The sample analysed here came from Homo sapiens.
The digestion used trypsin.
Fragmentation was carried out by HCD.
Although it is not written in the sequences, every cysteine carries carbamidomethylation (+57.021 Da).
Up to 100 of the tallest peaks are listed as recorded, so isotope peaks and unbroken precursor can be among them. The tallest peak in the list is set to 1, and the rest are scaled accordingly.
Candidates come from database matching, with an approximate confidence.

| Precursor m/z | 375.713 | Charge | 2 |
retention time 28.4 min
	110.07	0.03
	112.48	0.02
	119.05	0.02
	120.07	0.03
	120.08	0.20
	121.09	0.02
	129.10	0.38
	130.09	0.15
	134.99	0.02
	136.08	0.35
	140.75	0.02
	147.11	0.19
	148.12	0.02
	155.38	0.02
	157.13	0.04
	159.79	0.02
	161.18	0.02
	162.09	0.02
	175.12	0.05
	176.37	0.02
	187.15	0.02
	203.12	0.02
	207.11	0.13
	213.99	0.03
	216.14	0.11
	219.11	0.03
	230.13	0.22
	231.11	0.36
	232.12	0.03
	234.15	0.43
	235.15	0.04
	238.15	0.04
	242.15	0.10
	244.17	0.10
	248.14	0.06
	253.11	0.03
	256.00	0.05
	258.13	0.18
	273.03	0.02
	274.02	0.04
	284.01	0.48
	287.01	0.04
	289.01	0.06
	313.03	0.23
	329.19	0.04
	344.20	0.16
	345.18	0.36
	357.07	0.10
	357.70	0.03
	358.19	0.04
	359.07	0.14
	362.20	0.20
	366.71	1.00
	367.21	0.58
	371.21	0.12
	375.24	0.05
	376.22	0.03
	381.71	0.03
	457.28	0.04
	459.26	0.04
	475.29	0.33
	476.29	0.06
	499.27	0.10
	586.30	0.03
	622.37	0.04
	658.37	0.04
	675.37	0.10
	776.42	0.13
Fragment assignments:
- y(1)+ +K, 147.11
- y(2)+ +S, 234.15
- y(3)+ +Q, 362.20
- y(4)+ +L, 475.29
- y(4)++, 238.15
- y(1)-H2O+, 129.10
- y(1)-NH3+, 130.09
- y(2)-H2O+, 216.14
- y(3)-H2O+, 344.20
- y(3)-NH3+, 345.18
- y(4)-H2O+, 457.28
- b(2)-H2O+, 258.13
- b(3)-H2O+, 371.21
- b(4)-H2O+, 499.27
- b(5)-H2O+, 586.30
- a(2)+, 248.14
- prec-H2O++, 366.71
- internal LQ, 242.15
- imm F, 120.08
- imm F isotope, 121.09
- y(1)+ isotope, 148.12
- y(2)+ isotope, 235.15
- prec-H2O++ isotope, 367.21
- y(4)+ isotope, 476.29
First choice: QFLQSK [almost certain]
Molecular formula: C34H55N9O10
Share of listed intensity explained: 59%
Measured neutral mass: 749.411 Da
Residues the ladder does not order: Q1-F2